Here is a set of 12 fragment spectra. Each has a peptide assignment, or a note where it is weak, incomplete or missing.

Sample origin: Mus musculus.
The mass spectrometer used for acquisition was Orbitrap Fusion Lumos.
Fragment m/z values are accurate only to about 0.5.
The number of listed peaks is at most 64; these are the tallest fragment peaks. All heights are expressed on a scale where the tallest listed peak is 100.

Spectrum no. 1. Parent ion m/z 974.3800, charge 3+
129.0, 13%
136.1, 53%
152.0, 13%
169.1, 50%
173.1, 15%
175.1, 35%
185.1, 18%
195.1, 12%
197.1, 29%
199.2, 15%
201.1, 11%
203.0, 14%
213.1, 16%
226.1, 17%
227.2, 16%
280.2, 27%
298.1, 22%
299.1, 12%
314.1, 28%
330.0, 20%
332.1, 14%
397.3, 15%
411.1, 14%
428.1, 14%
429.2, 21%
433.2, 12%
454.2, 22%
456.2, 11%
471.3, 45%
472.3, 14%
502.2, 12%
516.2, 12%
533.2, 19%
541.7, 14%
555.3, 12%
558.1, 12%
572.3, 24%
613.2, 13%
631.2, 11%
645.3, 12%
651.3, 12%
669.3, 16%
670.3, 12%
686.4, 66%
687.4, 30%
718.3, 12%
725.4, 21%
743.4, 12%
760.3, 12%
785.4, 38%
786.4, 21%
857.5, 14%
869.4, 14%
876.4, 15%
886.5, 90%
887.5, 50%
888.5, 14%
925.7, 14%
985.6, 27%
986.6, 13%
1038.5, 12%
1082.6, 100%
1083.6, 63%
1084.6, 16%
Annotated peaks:
  175.1 y1
  471.3 y4
  572.3 y5
  686.4 y6
  785.4 y7
  886.5 y8
  985.6 y9
  1082.6 y10
  203.0 b2
  332.1 b3
  433.2 b4
  555.3 y5-NH3
  669.3 y6-NH3
  869.4 y8-NH3
  185.1 b2-H2O
  314.1 b3-H2O
  502.2 b5-H2O
  718.3 b7-H2O
  472.3 y4+i
  687.4 y6+i
  786.4 y7+i
  887.5 y8+i
  986.6 y9+i
  1083.6 y10+i
Top candidate: DSETSSEDDS(ph)DSEDEMPVTVNTPQAR (prob. 0.30); DSETSSEDDSDS(ph)EDEMPVTVNTPQAR (prob. 0.25); DSETSS(ph)EDDSDSEDEMPVTVNTPQAR (prob. 0.20); DSETS(ph)SEDDSDSEDEMPVTVNTPQAR (prob. 0.15)
The doubt is over which residue is modified.

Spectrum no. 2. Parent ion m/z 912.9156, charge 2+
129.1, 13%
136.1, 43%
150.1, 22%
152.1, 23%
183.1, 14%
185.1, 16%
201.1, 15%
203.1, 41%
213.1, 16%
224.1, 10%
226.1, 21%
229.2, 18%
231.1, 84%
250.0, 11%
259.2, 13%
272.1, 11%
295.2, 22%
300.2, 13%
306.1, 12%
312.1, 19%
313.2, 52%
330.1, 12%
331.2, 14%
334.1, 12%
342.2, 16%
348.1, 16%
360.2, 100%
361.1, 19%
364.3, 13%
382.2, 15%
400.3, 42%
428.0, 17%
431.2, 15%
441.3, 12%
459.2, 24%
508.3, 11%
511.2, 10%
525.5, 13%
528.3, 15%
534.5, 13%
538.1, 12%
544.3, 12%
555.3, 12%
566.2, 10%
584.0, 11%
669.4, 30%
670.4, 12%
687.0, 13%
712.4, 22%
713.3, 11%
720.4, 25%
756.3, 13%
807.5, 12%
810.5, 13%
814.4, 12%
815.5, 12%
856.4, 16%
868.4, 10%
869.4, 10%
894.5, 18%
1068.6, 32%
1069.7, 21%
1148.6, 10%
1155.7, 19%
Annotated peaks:
  331.2 y3
  810.5 y7
  584.0 y11^2
  231.1 b2
  360.2 b3
  459.2 b4
  756.3 b7
  129.1 y1-H2O
  313.2 y3-H2O
  528.3 y5-H3PO4
  712.4 y7-H3PO4
  856.4 y9-H3PO4
  1068.6 y11-H3PO4
  1155.7 y12-H3PO4
  213.1 b2-H2O
  342.2 b3-H2O
  441.3 b4-H2O
  203.1 a2
  431.2 a4
  544.3 a5
  400.3 y4-H3PO4 or y8-H3PO4^2
  361.1 b3+i
  1069.7 y11-H3PO4+i
Top candidate: TEEVLSPDGSPSKS(ph)PSK (prob. 0.90)

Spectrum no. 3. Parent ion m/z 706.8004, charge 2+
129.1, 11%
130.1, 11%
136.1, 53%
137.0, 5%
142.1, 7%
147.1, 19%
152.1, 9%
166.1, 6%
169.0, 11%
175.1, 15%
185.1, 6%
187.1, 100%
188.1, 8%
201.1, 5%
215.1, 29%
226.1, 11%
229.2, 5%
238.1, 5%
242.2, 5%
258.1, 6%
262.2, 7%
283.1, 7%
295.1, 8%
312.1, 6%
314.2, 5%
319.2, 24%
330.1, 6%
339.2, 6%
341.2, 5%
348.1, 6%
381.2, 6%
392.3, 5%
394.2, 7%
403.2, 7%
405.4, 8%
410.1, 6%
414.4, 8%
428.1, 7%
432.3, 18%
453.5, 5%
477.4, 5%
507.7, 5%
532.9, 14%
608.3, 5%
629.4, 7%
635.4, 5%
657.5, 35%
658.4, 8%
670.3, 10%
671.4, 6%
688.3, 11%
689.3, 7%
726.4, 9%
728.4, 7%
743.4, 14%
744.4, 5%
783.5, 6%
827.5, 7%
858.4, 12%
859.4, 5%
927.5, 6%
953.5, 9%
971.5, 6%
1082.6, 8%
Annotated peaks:
  147.1 y1
  262.2 y2
  319.2 y3
  432.3 y4
  657.5 y6
  215.1 b2
  129.1 y1-H2O
  726.4 y7-H3PO4
  827.5 y8-H3PO4
  971.5 y10-H3PO4
  187.1 a2
  658.4 y6+i
Top candidate: DVEGSTS(ph)PQIGDK (prob. 0.60); DVEGST(ph)SPQIGDK (prob. 0.25); DVEGS(ph)TSPQIGDK (prob. 0.15)
The doubt is over which residue is modified.

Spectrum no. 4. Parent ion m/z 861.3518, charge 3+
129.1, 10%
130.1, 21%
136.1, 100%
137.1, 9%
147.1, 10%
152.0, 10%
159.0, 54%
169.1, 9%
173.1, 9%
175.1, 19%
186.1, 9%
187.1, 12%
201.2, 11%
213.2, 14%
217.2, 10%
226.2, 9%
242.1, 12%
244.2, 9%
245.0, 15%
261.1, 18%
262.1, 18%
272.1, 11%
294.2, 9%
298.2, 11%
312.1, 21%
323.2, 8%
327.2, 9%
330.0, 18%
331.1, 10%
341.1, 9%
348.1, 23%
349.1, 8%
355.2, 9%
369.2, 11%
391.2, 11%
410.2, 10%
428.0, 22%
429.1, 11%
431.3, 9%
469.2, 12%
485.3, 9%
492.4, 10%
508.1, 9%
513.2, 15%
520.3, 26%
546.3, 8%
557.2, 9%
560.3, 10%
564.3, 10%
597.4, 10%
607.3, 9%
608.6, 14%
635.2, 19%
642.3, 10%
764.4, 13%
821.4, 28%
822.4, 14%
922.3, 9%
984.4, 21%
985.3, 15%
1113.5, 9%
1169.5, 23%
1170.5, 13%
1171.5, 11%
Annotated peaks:
  175.1 y1
  262.1 y2
  391.2 y3
  520.3 y4
  635.2 y5
  821.4 y6
  984.4 y7
  1169.5 y9
  244.2 y2-H2O
  136.1 Imm-Y
  822.4 y6+i
  985.3 y7+i
  1170.5 y9+i
Top candidate: ASVGS(ph)GESLETEWGQYWDEESR (prob. 0.40); ASVGSGES(ph)LETEWGQYWDEESR (prob. 0.30); ASVGSGESLET(ph)EWGQYWDEESR (prob. 0.25); AS(ph)VGSGESLETEWGQYWDEESR (prob. 0.05)
The doubt is over which residue is modified.

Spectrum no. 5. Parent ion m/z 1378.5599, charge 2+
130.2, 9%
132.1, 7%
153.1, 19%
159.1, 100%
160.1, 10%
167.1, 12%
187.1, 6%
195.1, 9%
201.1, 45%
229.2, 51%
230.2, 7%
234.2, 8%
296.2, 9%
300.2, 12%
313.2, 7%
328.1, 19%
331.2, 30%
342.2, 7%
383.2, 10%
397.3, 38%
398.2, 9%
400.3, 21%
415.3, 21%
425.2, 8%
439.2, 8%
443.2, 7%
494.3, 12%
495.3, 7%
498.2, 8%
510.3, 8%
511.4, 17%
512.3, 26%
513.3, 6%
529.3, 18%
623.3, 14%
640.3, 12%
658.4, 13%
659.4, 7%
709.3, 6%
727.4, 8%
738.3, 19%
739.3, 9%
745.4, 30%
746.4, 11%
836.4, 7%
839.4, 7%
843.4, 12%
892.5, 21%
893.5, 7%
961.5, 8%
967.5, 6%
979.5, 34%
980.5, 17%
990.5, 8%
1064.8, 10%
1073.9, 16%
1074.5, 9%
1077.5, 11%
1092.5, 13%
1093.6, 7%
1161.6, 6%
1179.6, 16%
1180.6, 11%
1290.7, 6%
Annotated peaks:
  234.2 y2
  331.2 y3
  498.2 y4
  843.4 y7
  990.5 y8
  1077.5 y9
  229.2 b2
  415.3 b3
  512.3 b4
  130.2 y1-NH3
  313.2 y3-H2O
  400.3 y4-H3PO4
  529.3 y5-H3PO4
  658.4 y6-H3PO4
  738.3 y6-H2O
  745.4 y7-H3PO4
  892.5 y8-H3PO4
  979.5 y9-H3PO4
  1092.5 y10-H3PO4
  1179.6 y11-H3PO4
  397.3 b3-H2O
  494.3 b4-H2O
  201.1 a2
  159.1 Imm-W
  398.2 b3-H2O+i
  513.3 b4+i
  746.4 y7-H3PO4+i
  893.5 y8-H3PO4+i
  980.5 y9-H3PO4+i
  1093.6 y10-H3PO4+i
  1180.6 y11-H3PO4+i
Top candidate: DLWPMVS(ph)PEDTQSLSFSEES(ph)PSK (prob. 0.90); DLWPMVSPEDT(ph)QSLSFSEES(ph)PSK (prob. 0.05)
The doubt is over which residue is modified.

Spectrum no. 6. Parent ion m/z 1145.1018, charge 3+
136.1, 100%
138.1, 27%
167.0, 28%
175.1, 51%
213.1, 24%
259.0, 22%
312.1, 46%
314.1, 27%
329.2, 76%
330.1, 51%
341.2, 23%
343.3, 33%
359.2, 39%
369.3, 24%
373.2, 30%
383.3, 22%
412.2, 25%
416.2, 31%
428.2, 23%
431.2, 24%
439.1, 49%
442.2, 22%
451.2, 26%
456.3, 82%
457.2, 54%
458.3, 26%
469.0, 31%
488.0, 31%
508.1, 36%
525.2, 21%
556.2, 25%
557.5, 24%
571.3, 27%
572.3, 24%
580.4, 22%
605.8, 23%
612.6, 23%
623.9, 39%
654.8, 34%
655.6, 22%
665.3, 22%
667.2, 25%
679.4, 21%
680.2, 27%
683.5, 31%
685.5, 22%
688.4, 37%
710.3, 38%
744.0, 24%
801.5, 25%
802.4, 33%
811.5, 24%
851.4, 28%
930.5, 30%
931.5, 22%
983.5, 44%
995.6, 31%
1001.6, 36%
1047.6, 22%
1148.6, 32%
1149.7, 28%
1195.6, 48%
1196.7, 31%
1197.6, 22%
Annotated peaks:
  175.1 y1
  343.3 y3
  456.3 y4
  571.3 y5
  801.5 y7
  930.5 y8
  1001.6 y9
  1148.6 y10
  373.2 b3
  612.6 b14^3
  442.2 b4-H3PO4
  136.1 Imm-Y
  931.5 y8+i
  1149.7 y10+i
Top candidate: RTDS(ph)THS(ph)S(ph)NESEYTFSSEFAETEDIAPR (prob. 0.10); RTDS(ph)THSS(ph)NES(ph)EYTFSSEFAETEDIAPR (prob. 0.10); RTDS(ph)THS(ph)SNES(ph)EYTFSSEFAETEDIAPR (prob. 0.10); RTDS(ph)THSS(ph)NESEYTFSS(ph)EFAETEDIAPR (prob. 0.05)
The doubt is over which residue is modified.

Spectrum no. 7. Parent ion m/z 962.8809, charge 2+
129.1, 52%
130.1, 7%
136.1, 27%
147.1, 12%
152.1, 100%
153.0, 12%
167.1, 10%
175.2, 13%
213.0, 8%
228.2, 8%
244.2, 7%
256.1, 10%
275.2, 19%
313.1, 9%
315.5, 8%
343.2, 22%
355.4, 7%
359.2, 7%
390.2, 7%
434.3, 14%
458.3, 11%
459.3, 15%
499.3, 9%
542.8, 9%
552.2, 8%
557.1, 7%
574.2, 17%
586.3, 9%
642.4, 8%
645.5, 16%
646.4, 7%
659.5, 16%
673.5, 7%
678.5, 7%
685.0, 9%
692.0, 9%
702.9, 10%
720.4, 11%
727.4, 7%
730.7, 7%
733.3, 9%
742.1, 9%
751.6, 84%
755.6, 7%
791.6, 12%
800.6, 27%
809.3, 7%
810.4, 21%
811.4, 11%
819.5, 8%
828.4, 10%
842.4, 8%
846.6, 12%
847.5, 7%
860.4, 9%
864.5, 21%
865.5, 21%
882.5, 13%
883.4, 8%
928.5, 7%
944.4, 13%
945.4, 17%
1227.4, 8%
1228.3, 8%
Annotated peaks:
  147.1 y1
  275.2 y3
  390.2 y4
  557.1 y5
  678.5 y12^2
  228.2 b2
  129.1 y1-H2O
  459.3 y5-H3PO4
  574.2 y6-H3PO4
  860.4 y9-H3PO4
  751.6 y15-H3PO4^2
  552.2 b6-H2O
  542.8 b11-H3PO4^2
  685.0 b13^2 or b7
  800.6 y16-H3PO4^2 or y15^2
Top candidate: KVPSASDS(ph)DSKADS(ph)DGAK (prob. 0.60); KVPS(ph)ASDSDSKADS(ph)DGAK (prob. 0.20); KVPSAS(ph)DSDSKADS(ph)DGAK (prob. 0.15)
The doubt is over which residue is modified.

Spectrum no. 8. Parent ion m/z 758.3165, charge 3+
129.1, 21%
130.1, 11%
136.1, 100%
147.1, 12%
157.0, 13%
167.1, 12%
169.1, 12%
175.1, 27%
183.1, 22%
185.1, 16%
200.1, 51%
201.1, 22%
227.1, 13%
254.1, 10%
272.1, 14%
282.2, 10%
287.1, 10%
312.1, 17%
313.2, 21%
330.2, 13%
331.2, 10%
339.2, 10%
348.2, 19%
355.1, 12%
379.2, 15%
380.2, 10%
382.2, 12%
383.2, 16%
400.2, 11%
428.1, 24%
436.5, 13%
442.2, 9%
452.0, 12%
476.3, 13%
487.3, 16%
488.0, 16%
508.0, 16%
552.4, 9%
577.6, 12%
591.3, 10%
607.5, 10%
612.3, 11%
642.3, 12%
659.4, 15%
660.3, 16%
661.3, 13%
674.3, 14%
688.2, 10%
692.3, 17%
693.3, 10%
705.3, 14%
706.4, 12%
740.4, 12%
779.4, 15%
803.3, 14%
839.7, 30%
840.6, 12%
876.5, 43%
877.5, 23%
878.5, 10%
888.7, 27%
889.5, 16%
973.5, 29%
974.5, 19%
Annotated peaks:
  175.1 y1
  476.3 y4
  692.3 y6
  779.4 y7
  876.5 y8
  973.5 y9
  200.1 b2
  313.2 b3
  400.2 b4
  183.1 b2-NH3
  382.2 b4-H2O
  383.2 b4-NH3
  693.3 y6+i
  877.5 y8+i
  974.5 y9+i
Top candidate: AQLSPPS(ph)DQES(ph)PPSSETSIR (prob. 0.95)

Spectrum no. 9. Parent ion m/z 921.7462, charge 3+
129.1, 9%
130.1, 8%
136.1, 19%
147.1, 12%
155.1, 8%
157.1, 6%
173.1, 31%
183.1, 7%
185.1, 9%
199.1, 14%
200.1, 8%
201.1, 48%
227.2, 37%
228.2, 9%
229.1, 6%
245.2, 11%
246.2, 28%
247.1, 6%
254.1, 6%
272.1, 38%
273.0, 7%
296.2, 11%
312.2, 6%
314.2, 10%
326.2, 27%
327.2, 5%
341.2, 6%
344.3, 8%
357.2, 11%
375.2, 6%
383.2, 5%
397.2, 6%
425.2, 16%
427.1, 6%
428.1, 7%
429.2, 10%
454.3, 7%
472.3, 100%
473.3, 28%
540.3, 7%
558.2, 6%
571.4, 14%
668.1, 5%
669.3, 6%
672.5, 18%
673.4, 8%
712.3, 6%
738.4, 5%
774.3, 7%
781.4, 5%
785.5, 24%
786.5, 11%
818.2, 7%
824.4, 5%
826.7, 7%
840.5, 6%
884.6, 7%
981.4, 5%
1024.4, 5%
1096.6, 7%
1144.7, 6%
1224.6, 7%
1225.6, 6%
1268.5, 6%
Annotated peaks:
  147.1 y1
  246.2 y2
  375.2 y3
  571.4 y5
  785.5 y7
  884.6 y8
  201.1 b2
  272.1 b3
  1096.6 b11
  1224.6 b12
  129.1 y1-H2O
  183.1 b2-H2O
  254.1 b3-H2O
  173.1 a2
  781.4 a8
  357.2 y3-H2O or a4
  472.3 y4 or b5
  672.5 y6 or b7
  786.5 y7+i
  1225.6 b12+i
Top candidate: AEALSSLHGDDQDS(ph)EDEVLTVPEVK (prob. 0.95)

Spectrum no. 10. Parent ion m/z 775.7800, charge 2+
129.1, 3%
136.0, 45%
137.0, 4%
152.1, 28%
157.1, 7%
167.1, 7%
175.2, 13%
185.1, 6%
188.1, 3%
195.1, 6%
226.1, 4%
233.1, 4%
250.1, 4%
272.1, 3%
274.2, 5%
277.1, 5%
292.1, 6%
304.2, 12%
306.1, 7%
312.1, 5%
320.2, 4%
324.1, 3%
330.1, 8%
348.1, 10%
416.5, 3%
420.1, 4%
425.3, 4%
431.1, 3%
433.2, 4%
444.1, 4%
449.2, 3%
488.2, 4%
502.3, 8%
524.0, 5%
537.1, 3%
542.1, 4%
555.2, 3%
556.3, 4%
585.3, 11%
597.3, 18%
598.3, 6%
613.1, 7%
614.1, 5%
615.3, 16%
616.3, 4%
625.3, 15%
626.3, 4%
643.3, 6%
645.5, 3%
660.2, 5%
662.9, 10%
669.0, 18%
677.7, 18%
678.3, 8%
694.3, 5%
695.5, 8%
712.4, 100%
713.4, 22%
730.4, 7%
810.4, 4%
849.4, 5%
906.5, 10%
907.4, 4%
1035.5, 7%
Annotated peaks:
  175.2 y1
  304.2 y2
  433.2 y3
  502.3 y4-H3PO4
  615.3 y5-H3PO4
  695.5 y5-H2O
  712.4 y6-H3PO4
  849.4 y7-H3PO4
  906.5 y8-H3PO4
  1035.5 y9-H3PO4
  320.2 b3-H3PO4
  449.2 b4-H3PO4
  643.3 b6-H3PO4
  136.0 Imm-Y
  616.3 y5-H3PO4+i
  907.4 y8-H3PO4+i
Top candidate: SS(ph)YEGHPLS(ph)EER (prob. 0.50); S(ph)SYEGHPLS(ph)EER (prob. 0.50)
The doubt is over which residue is modified.

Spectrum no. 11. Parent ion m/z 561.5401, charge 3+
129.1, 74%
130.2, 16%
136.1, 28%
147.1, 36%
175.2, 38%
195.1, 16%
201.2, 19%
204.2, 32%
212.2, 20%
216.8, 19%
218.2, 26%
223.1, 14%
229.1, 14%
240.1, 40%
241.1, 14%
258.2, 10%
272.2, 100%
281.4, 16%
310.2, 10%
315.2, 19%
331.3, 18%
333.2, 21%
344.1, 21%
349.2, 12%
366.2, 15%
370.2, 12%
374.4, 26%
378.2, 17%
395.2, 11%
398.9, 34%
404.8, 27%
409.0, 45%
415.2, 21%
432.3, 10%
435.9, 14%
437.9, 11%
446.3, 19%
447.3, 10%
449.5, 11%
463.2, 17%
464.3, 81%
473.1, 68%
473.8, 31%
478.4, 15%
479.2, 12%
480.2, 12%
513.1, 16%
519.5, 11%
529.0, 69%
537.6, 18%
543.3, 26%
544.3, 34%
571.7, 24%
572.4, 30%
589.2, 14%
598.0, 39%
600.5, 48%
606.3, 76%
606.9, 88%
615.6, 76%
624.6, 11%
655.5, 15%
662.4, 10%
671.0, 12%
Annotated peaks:
  175.2 y1
  331.3 y2
  432.3 y3
  374.4 y6^2
  258.2 b2
  240.1 b2-H2O
  529.0 parent-H3PO4^3
Top candidate: EQS(ph)SQES(ph)GEETRR (prob. 0.55); EQSS(ph)QES(ph)GEETRR (prob. 0.40)
The doubt is over which residue is modified.

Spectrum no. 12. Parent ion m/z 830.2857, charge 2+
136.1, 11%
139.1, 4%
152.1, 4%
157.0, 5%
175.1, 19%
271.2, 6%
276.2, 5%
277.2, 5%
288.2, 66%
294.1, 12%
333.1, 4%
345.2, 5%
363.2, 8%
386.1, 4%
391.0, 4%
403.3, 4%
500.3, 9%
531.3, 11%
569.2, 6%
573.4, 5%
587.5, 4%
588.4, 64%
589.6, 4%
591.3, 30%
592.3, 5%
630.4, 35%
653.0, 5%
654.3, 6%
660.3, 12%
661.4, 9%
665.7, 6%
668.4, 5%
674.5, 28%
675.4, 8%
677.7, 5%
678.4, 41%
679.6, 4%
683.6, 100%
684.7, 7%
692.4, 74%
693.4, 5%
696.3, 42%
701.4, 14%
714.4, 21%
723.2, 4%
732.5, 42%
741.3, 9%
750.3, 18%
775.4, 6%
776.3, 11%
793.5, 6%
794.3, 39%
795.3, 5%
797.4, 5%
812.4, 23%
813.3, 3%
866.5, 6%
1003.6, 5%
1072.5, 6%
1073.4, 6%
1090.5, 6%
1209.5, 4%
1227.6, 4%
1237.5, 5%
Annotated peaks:
  175.1 y1
  591.3 y5
  683.6 y10^2
  294.1 b2
  157.0 y1-H2O
  345.2 y3-H2O
  573.4 y5-H2O
  660.3 y6-H3PO4
  741.3 y6-NH3
  797.4 y7-H3PO4
  500.3 b4-H3PO4
  592.3 y5+i
Top candidate: RHS(ph)HS(ph)HS(ph)PMSTR (prob. 0.95)